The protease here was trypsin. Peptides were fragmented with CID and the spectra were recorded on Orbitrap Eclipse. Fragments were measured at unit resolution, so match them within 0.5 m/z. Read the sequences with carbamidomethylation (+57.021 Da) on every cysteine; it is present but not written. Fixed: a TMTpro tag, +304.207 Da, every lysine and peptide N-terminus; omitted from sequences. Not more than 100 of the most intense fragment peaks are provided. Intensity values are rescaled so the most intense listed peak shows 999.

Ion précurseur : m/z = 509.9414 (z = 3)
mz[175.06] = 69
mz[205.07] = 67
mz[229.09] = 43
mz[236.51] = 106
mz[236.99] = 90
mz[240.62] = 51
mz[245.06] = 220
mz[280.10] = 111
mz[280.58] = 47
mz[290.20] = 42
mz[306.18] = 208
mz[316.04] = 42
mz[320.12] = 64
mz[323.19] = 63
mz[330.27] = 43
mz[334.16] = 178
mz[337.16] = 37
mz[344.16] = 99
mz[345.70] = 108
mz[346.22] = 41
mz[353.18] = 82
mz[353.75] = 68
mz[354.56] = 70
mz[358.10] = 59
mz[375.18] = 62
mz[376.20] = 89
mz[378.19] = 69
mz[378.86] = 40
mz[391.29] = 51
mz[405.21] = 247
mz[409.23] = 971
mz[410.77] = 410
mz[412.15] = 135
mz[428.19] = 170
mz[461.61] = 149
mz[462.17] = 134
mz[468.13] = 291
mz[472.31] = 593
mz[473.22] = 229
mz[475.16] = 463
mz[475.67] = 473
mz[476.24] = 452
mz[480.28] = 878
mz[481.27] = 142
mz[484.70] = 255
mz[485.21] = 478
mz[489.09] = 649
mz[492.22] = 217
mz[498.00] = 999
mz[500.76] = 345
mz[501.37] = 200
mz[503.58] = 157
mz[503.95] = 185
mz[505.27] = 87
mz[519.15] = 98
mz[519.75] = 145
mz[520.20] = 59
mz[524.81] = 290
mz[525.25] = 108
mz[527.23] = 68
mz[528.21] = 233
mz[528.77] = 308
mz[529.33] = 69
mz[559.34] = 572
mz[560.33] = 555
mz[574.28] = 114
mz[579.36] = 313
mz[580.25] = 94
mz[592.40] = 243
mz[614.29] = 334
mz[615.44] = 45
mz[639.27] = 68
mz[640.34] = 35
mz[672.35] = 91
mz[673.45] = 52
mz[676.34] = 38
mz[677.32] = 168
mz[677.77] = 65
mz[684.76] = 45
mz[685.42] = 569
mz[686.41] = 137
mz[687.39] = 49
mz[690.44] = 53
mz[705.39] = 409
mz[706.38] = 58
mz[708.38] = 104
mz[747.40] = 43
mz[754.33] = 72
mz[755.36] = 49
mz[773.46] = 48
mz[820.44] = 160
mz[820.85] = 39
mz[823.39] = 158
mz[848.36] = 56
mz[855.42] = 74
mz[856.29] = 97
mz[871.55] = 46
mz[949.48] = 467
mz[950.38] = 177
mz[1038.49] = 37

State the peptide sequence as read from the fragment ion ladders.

The neutral mass of the precursor (m/z 509.9414, 3+) is 1526.802 Da.

y ions read from the C-terminal end; the starting point is water plus a proton (19.018):
y1 175.06: +156.04 = R
y3 409.23: +234.17 = a gap, perhaps A + Y, or F + S, or H + P, or M(+15.99) + S
y4 480.28: +71.05 = A
y5 579.36: +99.08 = V
y6 708.38: +129.02 = E
y7 823.39: +115.01 = D
From the last y ion up to MH+: 704.42 = residues left unassigned

From the N-terminus, the b series, with one proton (1.007) as its origin:
b1 376.20: +375.19 = A with the terminal +304.21
b2 505.27: +129.07 = E
b3 592.40: +87.13 = S
b4 705.39: +112.99 = L/I
b5 820.44: +115.05 = D
b6 949.48: +129.04 = E

What the steps support is AESLDEVA<gap 234.17>R; they leave the rest open. L = Leu or Ile.

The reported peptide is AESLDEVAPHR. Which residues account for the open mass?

The gap of 234.17 is PH, calculated 234.112.
The whole peptide comes to 1526.801 Da, against 1526.802 measured.

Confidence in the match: 0.99
Assigned peaks: y1 = 175.06, y6^3 = 236.99, y4^2 = 240.62, y5^2 = 290.20, y6-18^2 = 345.70, b1 = 376.20, y3 = 409.23, b5^2 = 410.77, y7^2 = 412.15, b6^2 = 475.67, y4 = 480.28, y4 iso1 = 481.27, b2 = 505.27, b7^2 = 524.81, b3-18 = 574.28, y5 = 579.36, y5 iso1 = 580.25, b3 = 592.40, b10^2 = 677.32, b4 = 705.39, b4 iso1 = 706.38, y6 = 708.38, b5 = 820.44, y7 = 823.39, b6 = 949.48, b6 iso1 = 950.38